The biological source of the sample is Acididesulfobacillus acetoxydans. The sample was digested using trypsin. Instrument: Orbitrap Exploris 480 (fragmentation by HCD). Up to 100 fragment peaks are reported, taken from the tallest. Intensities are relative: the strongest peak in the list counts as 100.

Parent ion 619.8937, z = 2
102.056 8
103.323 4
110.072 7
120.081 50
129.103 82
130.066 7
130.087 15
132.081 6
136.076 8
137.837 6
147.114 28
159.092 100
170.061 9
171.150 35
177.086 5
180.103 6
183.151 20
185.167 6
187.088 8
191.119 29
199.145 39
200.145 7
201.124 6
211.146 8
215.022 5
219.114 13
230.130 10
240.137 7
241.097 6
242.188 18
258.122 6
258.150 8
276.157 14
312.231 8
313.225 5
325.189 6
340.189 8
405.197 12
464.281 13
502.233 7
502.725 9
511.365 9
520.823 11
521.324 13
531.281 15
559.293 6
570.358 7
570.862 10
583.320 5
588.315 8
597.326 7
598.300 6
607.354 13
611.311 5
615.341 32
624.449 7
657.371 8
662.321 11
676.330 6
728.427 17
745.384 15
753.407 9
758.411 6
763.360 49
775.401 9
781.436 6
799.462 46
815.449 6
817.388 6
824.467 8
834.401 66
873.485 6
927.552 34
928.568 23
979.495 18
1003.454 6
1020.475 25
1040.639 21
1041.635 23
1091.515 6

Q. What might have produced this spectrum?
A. VVIKALPLEEK
How sure: almost certain

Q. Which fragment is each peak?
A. 147.114 = y1; 276.157 = y2; 405.197 = y3; 615.341 = y5; 728.427 = y6; 799.462 = y7; 927.552 = y8; 464.281 = y8^2; 1040.639 = y9; 520.823 = y9^2; 570.358 = y10^2; 199.145 = b2; 312.231 = b3; 511.365 = b5; 624.449 = b6; 129.103 = y1-H2O; 130.087 = y1-NH3; 258.150 = y2-H2O; 597.326 = y5-H2O; 171.150 = a2; 313.225 = internal IKA; 340.189 = internal PLE; 102.056 = E immonium; 521.324 = y9^2 M+1; 1041.635 = y9 M+1
Apparently also in the isolation window: FAWASDNNSVK (2+, m/z 619.80): 219.114 = b2; 676.330 = y6; 763.360 = y7; 834.401 = y8; 1020.475 = y9; 1091.515 = y10